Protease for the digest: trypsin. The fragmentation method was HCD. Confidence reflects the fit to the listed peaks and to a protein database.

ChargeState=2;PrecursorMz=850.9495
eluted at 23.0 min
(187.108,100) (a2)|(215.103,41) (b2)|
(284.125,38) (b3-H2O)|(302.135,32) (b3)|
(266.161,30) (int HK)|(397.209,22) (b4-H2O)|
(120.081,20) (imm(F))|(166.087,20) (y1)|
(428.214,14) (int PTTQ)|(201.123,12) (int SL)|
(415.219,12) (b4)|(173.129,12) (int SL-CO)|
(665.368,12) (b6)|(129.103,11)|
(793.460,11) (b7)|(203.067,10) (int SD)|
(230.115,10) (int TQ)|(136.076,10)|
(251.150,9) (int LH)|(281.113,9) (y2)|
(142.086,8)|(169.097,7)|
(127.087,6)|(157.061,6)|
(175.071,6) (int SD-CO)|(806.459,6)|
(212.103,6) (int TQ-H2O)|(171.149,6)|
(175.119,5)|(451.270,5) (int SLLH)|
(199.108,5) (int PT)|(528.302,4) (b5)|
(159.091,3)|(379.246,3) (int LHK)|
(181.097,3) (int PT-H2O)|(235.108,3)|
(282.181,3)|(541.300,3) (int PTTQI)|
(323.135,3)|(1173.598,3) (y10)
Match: DVSLLHKPTTQISDF
Chance of being right: 0.99
PTMs: none; Elemental formula: C76H121N19O25; Monoisotopic mass: 1699.8781 Da; Intensity explained: 85%; Bonds covered: 8 of 14; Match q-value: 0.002; Precursor neutral mass: 1699.884 Da